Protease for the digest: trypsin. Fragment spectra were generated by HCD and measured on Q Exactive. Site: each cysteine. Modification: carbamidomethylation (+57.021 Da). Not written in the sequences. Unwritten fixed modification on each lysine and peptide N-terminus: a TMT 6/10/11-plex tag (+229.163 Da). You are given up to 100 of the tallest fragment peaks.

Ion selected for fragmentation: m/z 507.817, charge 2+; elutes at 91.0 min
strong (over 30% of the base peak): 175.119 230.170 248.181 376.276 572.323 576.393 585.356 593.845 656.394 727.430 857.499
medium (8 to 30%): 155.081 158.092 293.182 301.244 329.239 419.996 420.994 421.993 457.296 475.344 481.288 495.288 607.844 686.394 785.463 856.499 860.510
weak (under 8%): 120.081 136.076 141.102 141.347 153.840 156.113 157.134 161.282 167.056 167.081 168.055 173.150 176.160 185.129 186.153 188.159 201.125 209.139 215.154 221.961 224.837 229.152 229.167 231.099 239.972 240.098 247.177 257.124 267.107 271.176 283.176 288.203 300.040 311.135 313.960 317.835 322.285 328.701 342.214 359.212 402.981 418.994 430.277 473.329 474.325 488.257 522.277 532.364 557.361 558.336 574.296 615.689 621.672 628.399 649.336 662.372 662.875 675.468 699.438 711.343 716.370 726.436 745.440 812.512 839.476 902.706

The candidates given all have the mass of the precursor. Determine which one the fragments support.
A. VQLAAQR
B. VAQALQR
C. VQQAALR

Best fit: C

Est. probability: 99%
Labelled peaks:
230.17	tag ion
175.12	y_1
656.39	b_4
727.43	b_5
585.36	b_3
457.30	b_2
686.39	y_6
329.24	b_1
158.09	y_1-17
301.24	a_1
558.34	y_5
557.36	a_3
271.18	y_2-17
699.44	a_5
430.28	y_4
628.40	a_4
288.20	y_2
342.21	y_3-17